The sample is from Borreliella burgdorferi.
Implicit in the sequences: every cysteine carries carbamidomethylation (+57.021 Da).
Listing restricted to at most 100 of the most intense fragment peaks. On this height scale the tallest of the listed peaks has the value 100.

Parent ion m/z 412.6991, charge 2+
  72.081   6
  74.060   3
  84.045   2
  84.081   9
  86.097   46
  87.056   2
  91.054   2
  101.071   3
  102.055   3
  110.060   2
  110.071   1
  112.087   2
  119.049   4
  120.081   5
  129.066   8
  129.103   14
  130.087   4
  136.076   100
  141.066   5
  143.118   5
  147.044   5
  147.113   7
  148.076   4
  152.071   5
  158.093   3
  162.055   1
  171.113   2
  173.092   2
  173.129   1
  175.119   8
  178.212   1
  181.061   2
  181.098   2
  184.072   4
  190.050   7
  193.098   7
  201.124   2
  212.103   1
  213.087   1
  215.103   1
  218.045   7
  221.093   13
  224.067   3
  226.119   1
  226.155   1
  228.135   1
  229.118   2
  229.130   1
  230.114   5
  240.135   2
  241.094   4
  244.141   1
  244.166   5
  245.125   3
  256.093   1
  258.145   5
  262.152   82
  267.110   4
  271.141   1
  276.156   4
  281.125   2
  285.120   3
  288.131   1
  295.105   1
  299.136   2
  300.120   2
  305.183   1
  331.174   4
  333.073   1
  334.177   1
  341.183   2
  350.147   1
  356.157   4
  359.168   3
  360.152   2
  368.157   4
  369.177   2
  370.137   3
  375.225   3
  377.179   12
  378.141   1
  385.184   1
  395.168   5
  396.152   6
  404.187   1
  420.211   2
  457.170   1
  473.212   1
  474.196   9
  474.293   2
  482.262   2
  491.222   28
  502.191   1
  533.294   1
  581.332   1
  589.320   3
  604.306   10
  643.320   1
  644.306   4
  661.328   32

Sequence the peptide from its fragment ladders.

The precursor m/z of 412.6991 at charge 2+ translates to a neutral mass of 823.384 Da.

The y series is read from the C-terminus and starts from water plus a proton (19.018):
y1 175.119: +156.101 = R
y2 262.152: +87.033 = S
y3 377.179: +115.027 = tentatively D
y4 491.222: +114.043 = N
y5 604.306: +113.084 = L/I
y6 661.328: +57.022 = G
Last y -> MH+ (whole peptide): 163.06 = Y

The b series is read from the N-terminus and starts from a proton (1.007):
b2 221.093: +220.086 = maybe G + Y; order not shown
b3 334.177: +113.084 = L/I

Combined: YGLN{115.027}SR. These steps give only the mass of each gap. Each L may be isoleucine.

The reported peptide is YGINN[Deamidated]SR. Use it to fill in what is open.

N[Deamidated] weighs 115.027, for the gap of 115.027.
The peptide's calculated mass is 823.382 Da.

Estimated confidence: 0.99
Ion assignments:
| m/z | ion |
|---|---|
| 86.097 | imm. L/I |
| 87.056 | imm. N |
| 112.087 | imm. R-NH3 |
| 136.076 | imm. Y |
| 143.118 | internal-GI-CO |
| 158.093 | y1-NH3 |
| 171.113 | internal-GI |
| 175.119 | y1 |
| 193.098 | a2 |
| 221.093 | b2 |
| 228.135 | internal-IN |
| 244.141 | y2-H2O |
| 245.125 | y2-NH3 |
| 262.152 | y2 |
| 334.177 | b3 |
| 359.168 | y3-H2O |
| 360.152 | y3-NH3 |
| 377.179 | y3 |
| 404.187 | precursor-NH3 2+ |
| 473.212 | y4-H2O |
| 474.196 | y4-NH3 |
| 491.222 | y4 |
| 604.306 | y5 |
| 643.320 | y6-H2O |
| 644.306 | y6-NH3 |
| 661.328 | y6 |